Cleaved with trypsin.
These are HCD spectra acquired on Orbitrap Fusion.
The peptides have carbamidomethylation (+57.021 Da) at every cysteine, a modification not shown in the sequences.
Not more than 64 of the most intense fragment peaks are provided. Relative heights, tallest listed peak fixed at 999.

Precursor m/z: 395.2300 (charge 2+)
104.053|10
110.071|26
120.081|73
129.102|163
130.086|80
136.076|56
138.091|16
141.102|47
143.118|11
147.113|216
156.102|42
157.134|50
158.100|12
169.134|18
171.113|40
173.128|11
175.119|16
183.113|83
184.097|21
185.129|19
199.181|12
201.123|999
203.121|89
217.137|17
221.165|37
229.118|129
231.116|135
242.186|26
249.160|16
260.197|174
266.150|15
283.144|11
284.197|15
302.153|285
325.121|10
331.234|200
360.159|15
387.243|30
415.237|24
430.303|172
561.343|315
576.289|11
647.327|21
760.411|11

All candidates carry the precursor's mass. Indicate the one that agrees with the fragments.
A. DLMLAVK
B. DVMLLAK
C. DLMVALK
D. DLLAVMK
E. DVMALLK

DLMVALK (C). b and y ion matches: 5 for A, 2 for B, 7 for C, 3 for D and 2 for E.

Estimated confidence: confident, 99%
Fragment annotation: 104.053: immonium M; 129.102: y1-H2O+; 130.086: y1-NH3+; 143.118: int. VA-CO; 147.113: y1+; 157.134: int. AL-CO; 171.113: int. VA; 185.129: int. AL; 201.123: a2+; 203.121: int. MV-CO; 229.118: b2+; 231.116: int. MV; 242.186: y2-H2O+; 260.197: y2+; 284.197: int. VAL; 302.153: int. MVA; 331.234: y3+; 360.159: b3+; 415.237: int. LMVA; 430.303: y4+; 561.343: y5+